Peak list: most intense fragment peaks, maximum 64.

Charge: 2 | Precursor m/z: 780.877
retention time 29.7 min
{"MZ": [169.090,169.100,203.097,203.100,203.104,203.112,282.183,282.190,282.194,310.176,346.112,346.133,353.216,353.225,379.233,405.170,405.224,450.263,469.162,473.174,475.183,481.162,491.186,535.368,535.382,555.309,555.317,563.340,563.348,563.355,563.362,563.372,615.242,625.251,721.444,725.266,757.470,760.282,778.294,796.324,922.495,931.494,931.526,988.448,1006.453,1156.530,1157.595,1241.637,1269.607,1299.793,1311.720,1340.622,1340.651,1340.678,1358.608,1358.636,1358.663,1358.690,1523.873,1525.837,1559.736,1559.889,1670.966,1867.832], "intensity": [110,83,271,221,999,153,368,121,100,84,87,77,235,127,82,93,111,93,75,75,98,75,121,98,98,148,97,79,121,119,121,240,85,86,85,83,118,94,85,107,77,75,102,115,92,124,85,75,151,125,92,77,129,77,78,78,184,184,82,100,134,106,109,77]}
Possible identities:
1) SEEEYSAPLPALAPS [tentative]
Observed mass: 1559.739 Da
Peaks accounted for: 203.104 [y2] | 282.183 [int(APL)] | 379.233 [int(APLP)] | 555.317 [y6] | 563.362 [int(PLPALA)] | 725.266 [b6] | 778.294 [b7-H2O] | 1156.530 [b11-H2O] | 1269.607 [b12-H2O] | 1340.651 [b13-H2O] | 1358.663 [b13]

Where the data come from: Source organism: Homo sapiens. Experimental condition: run type: fraction series; strain: IHW09043; material: HLA-homozygous B lymphoblastoid cells; medium: RPMI with 15% fetal bovine serum and sodium pyruvate; extract: HLA-DQ-bound peptides (SPVL3 antibody affinity eluate); fraction: RP-HPLC fraction 22. Was there a digestion step? No, the peptides were measured without protease treatment. Instrument for these spectra: TripleTOF 5600.